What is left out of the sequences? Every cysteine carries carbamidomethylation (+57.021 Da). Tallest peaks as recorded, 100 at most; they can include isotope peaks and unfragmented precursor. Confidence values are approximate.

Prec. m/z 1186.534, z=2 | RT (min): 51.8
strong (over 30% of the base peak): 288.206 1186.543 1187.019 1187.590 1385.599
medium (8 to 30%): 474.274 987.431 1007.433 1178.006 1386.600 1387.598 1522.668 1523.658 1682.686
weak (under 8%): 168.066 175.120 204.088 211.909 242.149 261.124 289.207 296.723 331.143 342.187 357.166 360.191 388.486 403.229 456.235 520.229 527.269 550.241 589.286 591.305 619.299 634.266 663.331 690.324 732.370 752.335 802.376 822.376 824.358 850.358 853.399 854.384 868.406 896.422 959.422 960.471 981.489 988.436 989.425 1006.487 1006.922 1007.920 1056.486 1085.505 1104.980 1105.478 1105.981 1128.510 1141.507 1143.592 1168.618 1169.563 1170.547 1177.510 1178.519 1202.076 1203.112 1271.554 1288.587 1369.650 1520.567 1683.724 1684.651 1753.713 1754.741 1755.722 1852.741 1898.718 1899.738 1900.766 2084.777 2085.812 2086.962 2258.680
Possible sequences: {"YPVCVACHPCFQTYDADLR": 0.99}
Modified residues: only the fixed ones | Calculated monoisotopic mass: 2371.0184 Da | Intensity explained: 38% | Protein match: Laminin subunit beta-3 (LAMB3, Q13751) | Protein positions: 575-593 | Measured neutral mass: 2371.053 Da
Labelled peaks: 175.120: y1 | 288.206: y2 | 403.229: y3 | 474.274: y4 | 589.286: y5 | 853.399: y7 | 1128.510: y9 | 1288.587: y10 | 1385.599: y11 | 1522.668: y12 | 1682.686: y13 | 1753.713: y14 | 1006.922: y16(2+) | 1104.980: y18(2+) | 261.124: b2 | 360.191: b3 | 520.229: b4 | 619.299: b5 | 690.324: b6 | 850.358: b7 | 987.431: b8 | 1271.554: y10-17 | 342.187: b3-18 | 959.422: a8 | 1177.510: prec-18(2+) | 1178.006: prec-17(2+) | 331.143: int. CVA | 634.266: int. PCFQT | 289.207: y2 iso1 | 988.436: b8 iso1 | 1105.478: y18(2+) iso1 | 1105.981: y18(2+) iso2 | 1386.600: y11 iso1 | 1387.598: y11 iso2

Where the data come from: Taxon: Homo sapiens. Sample conditions: strain: HK-2; material: cells; treatment: sodium oxalate. The sample was digested using trypsin. Recorded with HCD fragmentation (instrument: Q Exactive).